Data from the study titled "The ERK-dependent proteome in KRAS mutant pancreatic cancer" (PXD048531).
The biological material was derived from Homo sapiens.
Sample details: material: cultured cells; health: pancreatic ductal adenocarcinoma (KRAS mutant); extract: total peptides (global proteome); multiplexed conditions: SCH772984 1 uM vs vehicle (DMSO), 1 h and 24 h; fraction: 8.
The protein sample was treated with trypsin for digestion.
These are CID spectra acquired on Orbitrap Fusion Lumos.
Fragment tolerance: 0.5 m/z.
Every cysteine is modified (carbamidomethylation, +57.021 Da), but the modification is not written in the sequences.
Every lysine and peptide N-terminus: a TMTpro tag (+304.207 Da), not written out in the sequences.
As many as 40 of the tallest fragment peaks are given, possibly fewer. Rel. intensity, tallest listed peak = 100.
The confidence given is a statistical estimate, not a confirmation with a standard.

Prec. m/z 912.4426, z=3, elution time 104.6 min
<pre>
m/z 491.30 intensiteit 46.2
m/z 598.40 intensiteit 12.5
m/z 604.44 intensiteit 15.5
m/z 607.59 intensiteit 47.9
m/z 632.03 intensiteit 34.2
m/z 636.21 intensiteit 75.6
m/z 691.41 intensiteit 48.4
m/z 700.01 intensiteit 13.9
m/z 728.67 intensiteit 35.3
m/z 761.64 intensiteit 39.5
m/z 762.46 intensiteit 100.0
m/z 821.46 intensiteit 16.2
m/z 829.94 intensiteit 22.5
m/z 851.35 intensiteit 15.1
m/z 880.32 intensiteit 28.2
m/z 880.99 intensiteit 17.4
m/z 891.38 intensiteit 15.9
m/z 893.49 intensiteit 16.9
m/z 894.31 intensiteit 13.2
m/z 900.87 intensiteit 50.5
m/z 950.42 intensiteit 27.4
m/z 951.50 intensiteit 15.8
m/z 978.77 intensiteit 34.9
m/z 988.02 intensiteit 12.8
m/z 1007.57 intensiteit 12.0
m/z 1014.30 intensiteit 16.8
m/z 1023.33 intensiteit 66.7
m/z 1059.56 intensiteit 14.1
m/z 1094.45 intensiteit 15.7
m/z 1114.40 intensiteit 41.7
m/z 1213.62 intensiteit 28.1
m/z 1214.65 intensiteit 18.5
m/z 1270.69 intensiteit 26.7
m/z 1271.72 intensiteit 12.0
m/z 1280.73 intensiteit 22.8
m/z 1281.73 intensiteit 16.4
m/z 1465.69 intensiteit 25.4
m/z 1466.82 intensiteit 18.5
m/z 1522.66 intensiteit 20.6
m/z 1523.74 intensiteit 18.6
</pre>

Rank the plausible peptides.
WCAEVGSWGQGPGPSIASLGSDGR
Confidence: high, 99%

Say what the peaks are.
b1 or y5 = 491.30 | y13-H2O(2+) = 598.40 | y6 = 604.44 | y13(2+) = 607.59 | y14(2+) = 636.21 | y7 = 691.41 | y15(2+) = 700.01 | y16(2+) = 728.67 | y8 = 762.46 | y17(2+) = 821.46 | b13-H2O(2+) = 829.94 | b4 = 851.35 | y19(2+) = 893.49 | b5 = 950.42 | b5+i = 951.50 | b16-H2O(2+) = 978.77 | b6 or y21(2+) = 1007.57 | b17-H2O(2+) = 1014.30 | b17(2+) = 1023.33 | y11 = 1059.56 | b7 = 1094.45 | y13 = 1213.62 | y13+i = 1214.65 | y14 = 1270.69 | y14+i = 1271.72 | b8 = 1280.73 | b8+i = 1281.73 | b10 = 1465.69 | b10+i = 1466.82 | b11 = 1522.66 | b11+i = 1523.74

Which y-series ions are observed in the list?
y6, y7, y8, y11, y13, y14, y15, y16, y17 and y19.

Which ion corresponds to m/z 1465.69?
Identity of m/z 1465.69: b10 - the first 10 residues (WCAEVGSWGQ), charge 1+.